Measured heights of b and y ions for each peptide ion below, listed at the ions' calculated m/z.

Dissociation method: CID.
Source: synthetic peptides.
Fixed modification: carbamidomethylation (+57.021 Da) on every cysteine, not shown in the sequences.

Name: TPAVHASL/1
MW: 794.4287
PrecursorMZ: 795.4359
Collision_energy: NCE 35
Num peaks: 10
270.145 1 b3
290.171 4 y3
369.213 3 b4
427.230 50 y4
506.272 29 b5
526.298 29 y5
577.309 100 b6
597.336 28 y6
664.341 66 b7
694.388 5 y7

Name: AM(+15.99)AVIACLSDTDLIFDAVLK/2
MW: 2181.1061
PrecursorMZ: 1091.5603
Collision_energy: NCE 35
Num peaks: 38
359.265 3 y3
389.185 8 b4
430.302 16 y4
502.269 20 b5
545.329 22 y5
573.307 24 b6
625.337 1 y11(2+)
668.853 1 y12(2+)
692.398 69 y6
725.395 17 y13(2+)
733.337 13 b7
805.411 31 y14(2+)
805.482 31 y7
840.929 10 y15(2+)
846.421 35 b8
897.471 2 y16(2+)
918.566 22 y8
933.453 14 b9
982.524 8 y18(2+)
1033.593 32 y9
1048.480 10 b10
1056.042 15 y19(2+)
1134.641 29 y10
1149.528 16 b11
1249.667 37 y11
1264.555 10 b12
1336.699 100 y12
1377.639 11 b13
1449.784 31 y13
1490.723 33 b14
1609.814 42 y14
1637.791 8 b15
1680.851 46 y15
1752.818 3 b16
1793.935 39 y16
1823.855 3 b17
1922.924 16 b18
1964.041 1 y18

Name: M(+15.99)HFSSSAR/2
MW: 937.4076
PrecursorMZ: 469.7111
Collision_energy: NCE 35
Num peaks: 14
175.119 6 y1
254.130 1 y5(2+)
285.102 36 b2
333.188 4 y3
347.137 6 b6(2+)
396.193 5 y7(2+)
420.220 42 y4
432.170 30 b3
507.252 44 y5
606.234 6 b5
654.321 100 y6
693.266 3 b6
764.303 2 b7
791.379 11 y7

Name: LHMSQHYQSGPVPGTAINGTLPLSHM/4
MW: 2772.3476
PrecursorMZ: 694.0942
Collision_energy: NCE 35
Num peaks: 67
235.115 1 b4(2+)
244.120 1 y4(2+)
245.452 1 b6(3+)
251.150 3 b2
287.117 2 y2
292.647 5 y5(2+)
299.144 1 b5(2+)
342.492 1 b8(3+)
349.189 3 y6(2+)
371.503 1 b9(3+)
374.149 5 y3
382.191 1 b3
399.713 1 y7(2+)
428.223 1 y8(2+)
449.205 1 b7(2+)
455.884 1 b12(3+)
469.223 1 b4
485.245 7 y9(2+)
487.233 3 y4
488.235 3 b13(3+)
507.242 1 b14(3+)
513.235 3 b8(2+)
540.924 7 b15(3+)
541.787 8 y10(2+)
556.751 3 b9(2+)
577.305 7 y11(2+)
584.286 100 y5
585.261 37 b10(2+)
597.281 4 b5
627.829 11 y12(2+)
633.788 4 b11(2+)
640.312 18 b18(3+)
697.370 2 y6
704.866 2 y14(2+)
726.365 14 y21(3+)
731.848 7 b13(2+)
734.340 2 b6
754.401 2 y15(2+)
760.359 6 b14(2+)
763.048 5 b22(3+)
798.418 11 y7
802.927 4 y16(2+)
810.883 13 b15(2+)
831.438 2 y17(2+)
841.742 1 y24(3+)
846.402 88 b16(2+)
855.439 27 y8
874.954 1 y18(2+)
887.428 1 y25(3+)
897.404 2 b7
902.944 36 b17(2+)
938.983 2 y19(2+)
959.965 2 b18(2+)
969.482 25 y9
988.476 2 b19(2+)
1020.515 1 y20(2+)
1025.462 1 b8
1082.566 3 y10
1112.494 1 b9
1144.068 1 b22(2+)
1153.603 1 y11
1169.516 1 b10
1196.589 1 y23(2+)
1200.610 1 b23(2+)
1254.651 1 y12
1311.673 1 y13
1365.637 3 b12

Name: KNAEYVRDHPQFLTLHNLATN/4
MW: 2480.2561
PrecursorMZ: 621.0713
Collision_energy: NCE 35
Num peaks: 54
222.116 1 b4(2+)
234.108 22 y2
243.145 1 b2
303.648 1 b5(2+)
305.146 5 y3
314.182 1 b3
326.166 1 b8(3+)
335.169 1 y6(2+)
353.182 1 b6(2+)
391.711 1 y7(2+)
418.230 1 y4
442.235 2 y8(2+)
443.225 3 b4
446.890 10 b11(3+)
488.746 7 b8(2+)
498.777 2 y9(2+)
502.600 1 y13(3+)
532.273 5 y5
540.943 8 y14(3+)
557.275 100 b9(2+)
567.290 11 b14(3+)
572.311 4 y10(2+)
604.985 3 b15(3+)
605.802 22 b10(2+)
606.288 22 b5
636.341 11 y11(2+)
650.671 16 b16(3+)
669.331 3 y6
669.831 10 b11(2+)
680.353 8 y17(3+)
684.867 43 y12(2+)
705.357 2 b6
743.365 13 b12(2+)
747.047 1 y19(3+)
753.397 2 y13(2+)
782.416 4 y7
799.907 8 b13(2+)
810.910 1 y14(2+)
850.431 6 b14(2+)
861.458 1 b7
883.463 10 y8
906.973 9 b15(2+)
938.495 1 y16(2+)
975.503 7 b16(2+)
976.485 6 b8
996.547 4 y9
1020.026 1 y17(2+)
1032.524 1 b17(2+)
1084.548 1 y18(2+)
1089.066 1 b18(2+)
1113.544 2 b9
1124.585 2 b19(2+)
1143.616 4 y10
1210.596 1 b10

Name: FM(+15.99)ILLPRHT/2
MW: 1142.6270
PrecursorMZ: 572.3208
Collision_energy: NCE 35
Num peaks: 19
257.124 2 y2
295.111 29 b2
312.185 1 y5(2+)
408.195 33 b3
413.226 3 y3
425.269 7 y7(2+)
444.262 2 b7(2+)
498.787 14 y8(2+)
510.278 100 y4
512.792 21 b8(2+)
521.279 40 b4
623.362 40 y5
634.363 29 b5
731.416 4 b6
736.446 41 y6
849.531 51 y7
887.517 5 b7
996.566 1 y8
1024.576 1 b8

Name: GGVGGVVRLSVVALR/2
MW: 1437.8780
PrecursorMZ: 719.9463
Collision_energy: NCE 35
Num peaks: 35
214.119 3 b3
271.140 12 b4
288.203 7 y2
328.162 6 b5
359.240 11 y3
379.250 1 y7(2+)
398.245 2 b9(2+)
427.230 11 b6
457.301 3 y8(2+)
458.309 23 y4
491.296 6 b11(2+)
506.835 7 y9(2+)
526.298 10 b7
540.830 6 b12(2+)
556.369 7 y10(2+)
557.377 19 y5
576.348 10 b13(2+)
584.880 13 y11(2+)
613.391 12 y12(2+)
644.409 62 y6
662.925 12 y13(2+)
682.399 36 b8
691.436 17 y14(2+)
757.493 85 y7
795.484 13 b9
882.516 20 b10
913.594 4 y8
981.584 48 b11
1012.663 3 y9
1080.652 63 b12
1151.690 94 b13
1168.752 1 y11
1225.774 1 y12
1264.774 100 b14
1324.842 1 y13

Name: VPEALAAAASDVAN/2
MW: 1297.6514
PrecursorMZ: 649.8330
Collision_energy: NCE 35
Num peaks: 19
204.098 9 y2
303.166 2 y3
326.171 1 b3
397.208 6 b4
418.193 10 y4
505.225 54 y5
510.292 28 b5
576.262 100 y6
581.329 32 b6
718.337 23 y8
723.404 90 b8
789.374 29 y9
794.441 72 b9
881.473 12 b10
902.458 7 y10
973.495 3 y11
996.500 15 b11
1095.568 61 b12
1166.605 74 b13

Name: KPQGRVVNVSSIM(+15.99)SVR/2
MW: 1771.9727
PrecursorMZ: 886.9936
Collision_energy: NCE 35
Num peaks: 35
274.187 14 y2
354.214 2 b3
361.219 20 y3
411.235 2 b4
440.262 6 b8(2+)
489.796 4 b9(2+)
508.255 2 y4
533.312 8 b10(2+)
554.295 2 y10(2+)
567.336 67 b5
576.828 5 b11(2+)
621.339 23 y5
633.370 29 b12(2+)
666.405 16 b6
706.888 26 b13(2+)
708.371 19 y6
710.390 82 y13(2+)
750.404 21 b14(2+)
765.473 88 b7
774.420 58 y14(2+)
795.403 37 y7
822.946 100 y15(2+)
894.471 8 y8
978.584 29 b9
1008.514 23 y9
1065.616 20 b10
1107.583 33 y10
1152.648 10 b11
1206.651 48 y11
1265.732 38 b12
1412.768 11 b13
1419.774 10 y13
1499.800 1 b14
1547.832 2 y14
1598.868 41 b15

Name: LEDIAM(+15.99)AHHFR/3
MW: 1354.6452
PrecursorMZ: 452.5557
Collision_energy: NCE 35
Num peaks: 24
161.597 1 y2(2+)
175.119 1 y1
230.127 1 y3(2+)
243.134 12 b2
298.656 1 y4(2+)
322.187 1 y2
334.175 1 y5(2+)
358.161 4 b3
407.693 2 y6(2+)
443.211 22 y7(2+)
459.246 1 y3
471.245 1 b4
499.753 5 y8(2+)
542.282 1 b5
557.267 100 y9(2+)
591.274 1 b10(2+)
596.305 1 y4
621.788 19 y10(2+)
667.342 1 y5
689.317 1 b6
760.355 1 b7
814.378 1 y6
885.415 1 y7
897.413 1 b8

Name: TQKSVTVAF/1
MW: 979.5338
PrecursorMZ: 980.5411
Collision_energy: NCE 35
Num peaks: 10
336.192 2 y3
437.239 1 y4
445.241 2 b4
544.309 13 b5
623.340 2 y6
645.357 11 b6
744.425 100 b7
751.435 16 y7
815.462 68 b8
879.493 1 y8

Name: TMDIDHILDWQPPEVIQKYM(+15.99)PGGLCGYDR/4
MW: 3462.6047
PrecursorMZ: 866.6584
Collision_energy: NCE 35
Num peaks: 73
290.146 1 y2
335.634 1 y5(2+)
348.122 1 b3
357.150 1 b6(2+)
392.176 1 y6(2+)
420.687 1 y7(2+)
449.198 1 y8(2+)
453.209 1 y3
461.206 1 b4
470.234 1 b8(2+)
478.216 1 y12(3+)
497.724 5 y9(2+)
510.231 1 y4
558.597 1 y14(3+)
571.242 1 y10(2+)
576.233 1 b5
591.620 1 y15(3+)
620.787 8 b10(2+)
634.634 1 y16(3+)
670.261 4 y5
684.816 25 b11(2+)
713.292 1 b6
716.821 2 y12(2+)
742.022 4 y19(3+)
780.850 3 y13(2+)
781.869 2 b13(2+)
783.345 1 y6
804.049 4 y20(3+)
826.376 3 b7
837.392 6 y14(2+)
840.367 3 y7
842.391 3 y21(3+)
846.390 3 b14(2+)
856.415 1 b21(3+)
875.422 1 b22(3+)
880.086 1 y22(3+)
886.927 2 y15(2+)
894.429 1 b23(3+)
895.925 2 b15(2+)
897.388 1 y8
917.781 1 y23(3+)
932.124 1 b24(3+)
939.460 5 b8
951.448 1 y16(2+)
952.467 2 b16(2+)
994.441 8 y9
1004.475 1 b26(3+)
1016.496 3 b17(2+)
1039.504 2 y26(3+)
1048.501 100 y18(2+)
1054.487 6 b9
1058.829 2 b27(3+)
1080.543 1 b18(2+)
1112.530 3 y19(2+)
1141.476 1 y10
1205.570 1 y20(2+)
1240.567 5 b10
1263.083 1 y21(2+)
1304.540 1 y11
1312.630 1 b22(2+)
1319.625 1 y22(2+)
1341.141 1 b23(2+)
1368.625 37 b11
1397.683 1 b24(2+)
1432.635 1 y12
1444.697 1 y24(2+)
1465.678 1 b12
1477.698 1 b25(2+)
1502.210 1 y25(2+)
1506.209 1 b26(2+)
1560.693 1 y13
1587.740 1 b27(2+)
1616.266 1 y27(2+)